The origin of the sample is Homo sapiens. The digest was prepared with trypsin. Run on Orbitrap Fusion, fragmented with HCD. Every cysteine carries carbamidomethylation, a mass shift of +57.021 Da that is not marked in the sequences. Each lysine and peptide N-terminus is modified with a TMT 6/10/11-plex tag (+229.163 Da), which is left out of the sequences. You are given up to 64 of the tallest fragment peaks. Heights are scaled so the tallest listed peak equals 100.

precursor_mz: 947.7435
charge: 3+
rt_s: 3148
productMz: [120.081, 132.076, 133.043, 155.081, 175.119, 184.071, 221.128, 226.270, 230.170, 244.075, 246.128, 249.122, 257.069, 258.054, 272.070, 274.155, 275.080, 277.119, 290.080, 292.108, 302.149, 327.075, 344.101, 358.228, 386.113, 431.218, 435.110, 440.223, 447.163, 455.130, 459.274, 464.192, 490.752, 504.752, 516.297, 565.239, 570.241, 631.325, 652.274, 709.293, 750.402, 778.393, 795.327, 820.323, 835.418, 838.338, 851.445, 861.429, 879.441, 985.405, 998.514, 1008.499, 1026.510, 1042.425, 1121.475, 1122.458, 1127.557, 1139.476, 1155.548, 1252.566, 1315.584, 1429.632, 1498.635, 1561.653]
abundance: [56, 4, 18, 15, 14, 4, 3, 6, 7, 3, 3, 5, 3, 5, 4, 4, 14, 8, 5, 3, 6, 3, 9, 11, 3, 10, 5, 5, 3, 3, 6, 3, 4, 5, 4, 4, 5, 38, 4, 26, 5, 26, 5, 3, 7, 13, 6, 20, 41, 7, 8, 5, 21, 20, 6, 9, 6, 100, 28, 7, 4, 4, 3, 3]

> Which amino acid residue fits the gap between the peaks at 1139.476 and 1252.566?
The step is 113.090; leucine or isoleucine (L/I) has residue mass 113.084 and matches it.

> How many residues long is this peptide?
It contains 22 residues.

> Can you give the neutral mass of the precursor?
2840.209 Da = 3 × (m/z − 1.00728).

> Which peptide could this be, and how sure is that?
QTGDFTFECNCLPGFEGSTCER
Confidence: very high

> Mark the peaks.
y1 175.119, y3 464.192, y4 565.239, y5 652.274, y6 709.293, y7 838.338, y8 985.405, y9 1042.425, y10 1139.476, y10²⁺ 570.241, y11 1252.566, b1 358.228, b2 459.274, b3 516.297, b4 631.325, b5 778.393, b6 879.441, b7 1026.510, b8 1155.548, b9 1315.584, b10 1429.632, y3-NH3 447.163, y7-H2O 820.323, y10-H2O 1121.475, y10-NH3 1122.458, b6-H2O 861.429, b7-H2O 1008.499, a5 750.402, a6 851.445, a7 998.514, a8 1127.557, int. PG 155.081, int. FT-CO 221.128, int. FT 249.122, int. EC-H2O 272.070, int. CN 275.080, int. FE 277.119, int. EC 290.080, int. PGF 302.149, int. CNC 435.110, imm(F) 120.081, imm(C(cam)) 133.043, tag ion 230.170